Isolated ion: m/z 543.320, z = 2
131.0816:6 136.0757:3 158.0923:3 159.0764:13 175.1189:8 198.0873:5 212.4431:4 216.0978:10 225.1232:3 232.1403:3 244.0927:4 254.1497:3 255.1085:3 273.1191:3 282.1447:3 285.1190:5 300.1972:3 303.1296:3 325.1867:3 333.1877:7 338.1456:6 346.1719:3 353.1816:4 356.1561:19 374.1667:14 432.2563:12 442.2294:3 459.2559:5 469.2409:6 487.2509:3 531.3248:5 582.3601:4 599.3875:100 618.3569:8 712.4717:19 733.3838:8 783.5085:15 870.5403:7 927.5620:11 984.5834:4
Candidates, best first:
- TGGSAIPTIIR, probability 0.99
Calculated monoisotopic mass: 1084.6241 Da
Matched intensity: 77%
Bonds covered: 7 of 10
Observed mass: 1084.625 Da
Stretches of unproven order: P7-I10
What each peak is: 175.1189 -> y1; 599.3875 -> y5; 300.1972 -> y5^2; 712.4717 -> y6; 783.5085 -> y7; 870.5403 -> y8; 927.5620 -> y9; 984.5834 -> y10; 159.0764 -> b2; 216.0978 -> b3; 303.1296 -> b4; 374.1667 -> b5; 487.2509 -> b6; 158.0923 -> y1-17; 582.3601 -> y5-17; 198.0873 -> b3-18; 285.1190 -> b4-18; 356.1561 -> b5-18; 469.2409 -> b6-18; 131.0816 -> a2; 346.1719 -> a5; 459.2559 -> a6; 273.1191 -> int. GGSA

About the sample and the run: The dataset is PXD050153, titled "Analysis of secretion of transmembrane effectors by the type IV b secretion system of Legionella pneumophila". The sample originates from Legionella pneumophila. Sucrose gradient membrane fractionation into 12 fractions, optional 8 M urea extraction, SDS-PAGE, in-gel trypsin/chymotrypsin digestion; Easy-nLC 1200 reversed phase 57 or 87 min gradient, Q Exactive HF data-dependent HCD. enzyme=trypsin. The peptide ions were fragmented by HCD.